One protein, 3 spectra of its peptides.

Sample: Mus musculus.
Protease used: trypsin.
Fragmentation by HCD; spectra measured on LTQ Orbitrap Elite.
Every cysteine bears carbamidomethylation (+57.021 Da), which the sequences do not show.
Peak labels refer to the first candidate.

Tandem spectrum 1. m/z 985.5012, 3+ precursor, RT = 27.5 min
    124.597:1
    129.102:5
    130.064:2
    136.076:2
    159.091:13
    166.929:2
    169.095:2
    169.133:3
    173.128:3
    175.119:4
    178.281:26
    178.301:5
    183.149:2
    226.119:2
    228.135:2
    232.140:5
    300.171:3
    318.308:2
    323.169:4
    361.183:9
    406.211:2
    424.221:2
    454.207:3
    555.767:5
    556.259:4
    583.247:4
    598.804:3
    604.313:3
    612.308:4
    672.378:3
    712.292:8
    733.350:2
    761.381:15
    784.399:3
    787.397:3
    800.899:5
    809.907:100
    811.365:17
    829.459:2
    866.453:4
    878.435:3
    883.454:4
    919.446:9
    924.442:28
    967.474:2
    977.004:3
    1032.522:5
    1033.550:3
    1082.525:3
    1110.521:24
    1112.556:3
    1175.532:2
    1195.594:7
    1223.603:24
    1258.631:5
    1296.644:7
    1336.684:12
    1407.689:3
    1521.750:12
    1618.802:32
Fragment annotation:
136.08	imm(Y)
159.09	imm(W)
175.12	y1
226.12	internal PQ
232.14	y2
300.17	internal LW
323.17	internal PPQ
361.18	y3
424.22	internal PPQT
454.21	b4
555.77	b9 2+
583.25	b5
604.31	y5
612.31	b10 2+
712.29	b6
733.35	y6
761.38	y13 2+
800.90	y14-H2O 2+
809.91	y14 2+
811.37	b7
866.45	y15 2+
919.45	y8
924.44	b8
1032.52	y9
1082.53	a9
1110.52	b9
1195.59	y10
1223.60	b10
1296.64	y11
1336.68	b11
1407.69	y12-NH3
1521.75	y13
1618.80	y14
Matches:
1. SQTHEEVLWLIPPQTYLSVEKDEGR (prob. 99%)

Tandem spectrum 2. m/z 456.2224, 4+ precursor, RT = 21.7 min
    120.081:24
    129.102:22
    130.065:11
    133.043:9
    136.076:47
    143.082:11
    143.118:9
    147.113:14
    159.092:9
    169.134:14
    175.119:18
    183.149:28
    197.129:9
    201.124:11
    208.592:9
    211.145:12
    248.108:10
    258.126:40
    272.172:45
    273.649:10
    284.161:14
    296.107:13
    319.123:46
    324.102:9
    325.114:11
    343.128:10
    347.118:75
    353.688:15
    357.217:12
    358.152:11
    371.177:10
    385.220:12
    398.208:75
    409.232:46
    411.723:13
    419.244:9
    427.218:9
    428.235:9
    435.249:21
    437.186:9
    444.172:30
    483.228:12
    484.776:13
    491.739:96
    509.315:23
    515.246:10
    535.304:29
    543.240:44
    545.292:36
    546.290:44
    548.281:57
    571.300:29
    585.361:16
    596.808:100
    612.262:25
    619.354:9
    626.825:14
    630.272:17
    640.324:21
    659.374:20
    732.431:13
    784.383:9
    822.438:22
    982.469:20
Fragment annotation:
133.04	a1
136.08	imm(Y)
159.09	imm(W)
169.13	internal PV-CO
175.12	y1
183.15	internal PL-CO
197.13	internal PV
211.15	internal PL
272.17	y2
273.65	y4 2+
284.16	internal PVS
296.11	internal CY-CO
319.12	a2
324.10	internal CY
347.12	b2
371.18	internal PLC
398.21	y9 3+
409.23	y3
411.72	y6 2+
427.22	y10 3+
437.19	internal LCY
444.17	b3
483.23	y7-NH3 2+
491.74	y7 2+
515.25	a4
543.24	b4
546.29	y4
548.28	y8 2+
596.81	y9 2+
612.26	b5-H2O
630.27	b5
640.32	y10 2+
659.37	y5
784.38	internal PLCYLH
822.44	y6
982.47	y7
Matches:
1. CWPVSPLCYLHHPR (prob. 99%)

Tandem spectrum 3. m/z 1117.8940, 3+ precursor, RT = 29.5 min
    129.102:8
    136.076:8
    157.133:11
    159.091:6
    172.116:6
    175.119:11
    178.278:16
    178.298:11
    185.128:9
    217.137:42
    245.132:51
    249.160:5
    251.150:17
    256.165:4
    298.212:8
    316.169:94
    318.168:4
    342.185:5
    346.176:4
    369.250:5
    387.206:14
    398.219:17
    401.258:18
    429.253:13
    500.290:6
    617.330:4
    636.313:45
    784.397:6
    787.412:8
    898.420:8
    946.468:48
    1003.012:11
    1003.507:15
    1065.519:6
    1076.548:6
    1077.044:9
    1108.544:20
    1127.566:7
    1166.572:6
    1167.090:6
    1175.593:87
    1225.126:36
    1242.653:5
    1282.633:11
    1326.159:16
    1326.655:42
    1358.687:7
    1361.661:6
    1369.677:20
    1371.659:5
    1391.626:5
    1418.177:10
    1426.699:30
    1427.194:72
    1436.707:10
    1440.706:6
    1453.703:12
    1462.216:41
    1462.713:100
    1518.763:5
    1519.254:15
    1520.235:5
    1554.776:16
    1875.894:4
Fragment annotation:
157.13	internal LA-CO
175.12	y1
185.13	internal LA
217.14	a2
245.13	b2
256.17	internal AIA
298.21	internal LAI
316.17	b3
346.18	internal PTF
369.25	internal LAIA
401.26	a4
429.25	b4
500.29	b5
636.31	y5
946.47	y16 2+
1003.01	y17 2+
1003.51	y17 2+ 13C
1076.55	y18 2+
1077.04	y18 2+ 13C
1108.54	y9
1167.09	y20-NH3 2+
1175.59	y20 2+
1225.13	y21 2+
1282.63	y22 2+
1326.16	y23 2+
1326.66	y23 2+ 13C
1358.69	b25 2+
1369.68	y24 2+
1418.18	y25-NH3 2+
1426.70	y25 2+
1427.19	y25 2+ 13C
1453.70	y26-NH3 2+
1462.22	y26 2+
1462.71	y26 2+ 13C
1518.76	y27 2+
1519.25	y27 2+ 13C
Matches:
1. MLAIANSSDVPTFIPSRDSIQPLFDTQMTR (prob. 99%)

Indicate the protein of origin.
Cullin-9 (Cul9, Q80TT8).